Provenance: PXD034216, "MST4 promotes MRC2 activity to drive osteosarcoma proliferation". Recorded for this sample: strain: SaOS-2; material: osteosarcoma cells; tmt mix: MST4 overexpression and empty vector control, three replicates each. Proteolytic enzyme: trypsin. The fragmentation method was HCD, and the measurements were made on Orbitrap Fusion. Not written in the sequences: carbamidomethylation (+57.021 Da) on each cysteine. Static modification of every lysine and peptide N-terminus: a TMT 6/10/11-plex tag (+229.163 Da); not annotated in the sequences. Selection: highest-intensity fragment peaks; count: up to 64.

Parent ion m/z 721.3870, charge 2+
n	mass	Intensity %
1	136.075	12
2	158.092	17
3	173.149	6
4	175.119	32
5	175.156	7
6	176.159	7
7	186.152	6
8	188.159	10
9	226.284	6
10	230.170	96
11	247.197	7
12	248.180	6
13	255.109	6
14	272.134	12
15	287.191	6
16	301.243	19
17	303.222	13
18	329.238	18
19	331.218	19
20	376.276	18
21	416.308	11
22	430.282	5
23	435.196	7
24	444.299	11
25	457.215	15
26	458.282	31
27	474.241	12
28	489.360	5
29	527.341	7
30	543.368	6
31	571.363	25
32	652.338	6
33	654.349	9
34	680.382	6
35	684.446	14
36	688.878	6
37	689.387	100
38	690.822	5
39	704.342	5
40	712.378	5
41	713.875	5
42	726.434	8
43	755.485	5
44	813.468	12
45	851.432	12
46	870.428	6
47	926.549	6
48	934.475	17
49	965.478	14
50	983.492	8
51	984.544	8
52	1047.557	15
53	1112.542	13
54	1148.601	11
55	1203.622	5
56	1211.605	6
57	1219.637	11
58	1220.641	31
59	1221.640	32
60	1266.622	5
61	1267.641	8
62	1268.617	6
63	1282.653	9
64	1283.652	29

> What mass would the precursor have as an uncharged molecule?
Taking the proton mass 1.00728 off the m/z and then multiplying by 2 gives 1440.759 Da.

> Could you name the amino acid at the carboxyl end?
That is arginine (R).

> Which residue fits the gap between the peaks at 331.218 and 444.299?
The interval measures 113.081 and matches leucine or isoleucine (L/I), residue mass 113.084.

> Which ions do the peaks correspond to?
[(136.075, "Imm-Y"), (158.092, "y1-NH3+"), (175.119, "y1+"), (230.170, "whole tag"), (272.134, "y3-NH3+"), (303.222, "a1+"), (331.218, "b1+"), (416.308, "a2+"), (435.196, "y4-NH3+"), (444.299, "b2+"), (652.338, "y6+"), (689.387, "precursor-CH4SO++"), (712.378, "precursor-H2O++"), (726.434, "b5-CH4SO+"), (813.468, "b6-CH4SO+"), (851.432, "y8+"), (926.549, "b7-CH4SO+"), (934.475, "y9-CH4SO+"), (1047.557, "y10-CH4SO+"), (1267.641, "b10+")]

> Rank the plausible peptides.
1) TLM[Oxidation]AQSIYGGR - near certain

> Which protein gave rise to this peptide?
Cytoplasmic dynein 1 heavy chain 1 (DYNC1H1, Q14204), residues 4245 to 4255.

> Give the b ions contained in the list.
b1, b2 and b10.

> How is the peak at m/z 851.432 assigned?
Assignment for m/z 851.432: y8+, i.e. the last 8 residues (AQSIYGGR), charge 1+.